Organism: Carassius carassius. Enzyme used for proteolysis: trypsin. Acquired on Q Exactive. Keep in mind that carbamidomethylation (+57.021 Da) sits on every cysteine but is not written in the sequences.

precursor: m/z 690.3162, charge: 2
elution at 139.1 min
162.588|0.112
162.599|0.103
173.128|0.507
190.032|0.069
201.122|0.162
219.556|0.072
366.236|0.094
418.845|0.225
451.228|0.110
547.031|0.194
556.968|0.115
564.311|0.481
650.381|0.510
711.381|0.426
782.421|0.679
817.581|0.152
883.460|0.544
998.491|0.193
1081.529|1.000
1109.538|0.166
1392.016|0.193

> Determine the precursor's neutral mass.
1378.618 Da, from (m/z − 1.00728) × 2.

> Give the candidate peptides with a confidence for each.
- SLT(ph)DTAFIFER	0.98

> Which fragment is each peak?
451.228 y(3)+, 564.311 y(4)+, 711.381 y(5)+, 782.421 y(6)+, 883.460 y(7)+, 998.491 y(8)+, 201.122 b(2)+, 1081.529 y(9)-H3PO4+, 173.128 a(2)+

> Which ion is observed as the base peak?
m/z 1081.529, ion y(9)-H3PO4+, the last 9 residues (TDTAFIFER), charge 1+ after loss of phosphoric acid.

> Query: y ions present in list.
y3, y4, y5, y6, y7 and y8.

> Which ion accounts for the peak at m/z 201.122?
The ion observed at m/z 201.122 is b(2)+. It represents the first 2 residues (SL), charge 1+.

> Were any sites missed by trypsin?
None present.